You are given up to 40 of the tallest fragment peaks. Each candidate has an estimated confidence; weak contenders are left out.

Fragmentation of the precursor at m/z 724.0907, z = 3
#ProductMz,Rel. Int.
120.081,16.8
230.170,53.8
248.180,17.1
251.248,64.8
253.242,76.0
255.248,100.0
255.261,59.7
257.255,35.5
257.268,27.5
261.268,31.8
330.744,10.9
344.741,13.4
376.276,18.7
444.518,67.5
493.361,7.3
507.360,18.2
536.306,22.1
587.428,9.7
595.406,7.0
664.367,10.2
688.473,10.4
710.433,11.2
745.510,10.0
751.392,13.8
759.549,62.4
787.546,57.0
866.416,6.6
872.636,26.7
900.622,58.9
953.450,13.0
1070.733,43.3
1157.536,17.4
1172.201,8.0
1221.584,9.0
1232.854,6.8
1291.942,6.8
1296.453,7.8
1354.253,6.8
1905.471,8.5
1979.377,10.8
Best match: [TMT6plex]-K[TMT6plex]TVLLGFSDSQC[Carbamidomethyl]K[TMT6plex] (prob. 99%)
Mods: a TMT 6/10/11-plex tag on the N-terminus, a TMT 6/10/11-plex tag on K1, carbamidomethylation on C12 and a TMT 6/10/11-plex tag on K13
Chemical formula: C88[13C]12H167N20[15N]3O27S
Calculated mass: 2169.2436 Da
Share of listed intensity explained: 45%
Bonds covered: 12 of 12
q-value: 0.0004
Measured neutral mass: 2169.250 Da
Residues whose order the peaks leave open: none
Annotated peaks: 120.081 is imm. F, 230.170 is cleaved tag, 344.741 is b2++, 376.276 is y1, 507.360 is b5++, 536.306 is y2, 587.428 is b1, 664.367 is y3, 688.473 is b2, 710.433 is b9++, 751.392 is y4, 759.549 is a3, 787.546 is b3, 866.416 is y5, 872.636 is a4, 900.622 is b4, 953.450 is y6, 1070.733 is b6, 1157.536 is y8

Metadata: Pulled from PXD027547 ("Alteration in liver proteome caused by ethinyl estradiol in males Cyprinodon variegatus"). The sample was taken from Cyprinodon variegatus. The sample: run type: fraction series; material: liver; sex: male; TMT mix: 5 ethinyl estradiol 100 ng/L pools and 5 solvent control (DMSO) pools; time: 7 days exposure. The digest was prepared with trypsin. Instrument | LTQ Orbitrap Elite.